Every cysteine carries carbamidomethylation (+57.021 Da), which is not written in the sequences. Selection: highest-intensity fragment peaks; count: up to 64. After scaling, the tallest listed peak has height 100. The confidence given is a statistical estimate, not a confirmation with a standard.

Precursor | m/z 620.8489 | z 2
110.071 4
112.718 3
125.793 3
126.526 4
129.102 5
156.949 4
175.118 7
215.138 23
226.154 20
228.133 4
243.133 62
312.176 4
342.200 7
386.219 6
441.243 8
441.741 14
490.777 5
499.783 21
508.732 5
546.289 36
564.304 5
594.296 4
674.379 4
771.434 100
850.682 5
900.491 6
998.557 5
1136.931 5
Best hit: IEVQPKPHHR
Assignment confidence: firm
Modified residues: none
Formula: C55H89N19O14
Share of listed intensity explained: 81%
Backbone bonds with an ion: 8 of 9
From protein: Nuclear factor of activated T-cells, cytoplasmic 2 (NFATC2, Q13469)
Location: 412-421
Protein's organism: Homo sapiens
Stretches of unproven order: P7-H8
Interpreted peaks: 175.118 y1, 312.176 y2, 546.289 y4, 674.379 y5, 771.434 y6, 386.219 y6^2+, 998.557 y8, 499.783 y8^2+, 564.304 y9^2+, 243.133 b2, 342.200 b3, 215.138 a2, 226.154 internal-PK, 228.133 internal-VQ, 110.071 imm(H)

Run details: Organism(s): Homo sapiens. Recorded for this sample: extract: whole proteome; method: triplex SILAC (light/medium/heavy), basic reversed-phase fractionation, Q Exactive; silac mix: light lenalidomide 1 uM, medium lenalidomide 10 uM, heavy DMSO; fraction: 16. For digestion, trypsin was used. Fragmentation by HCD.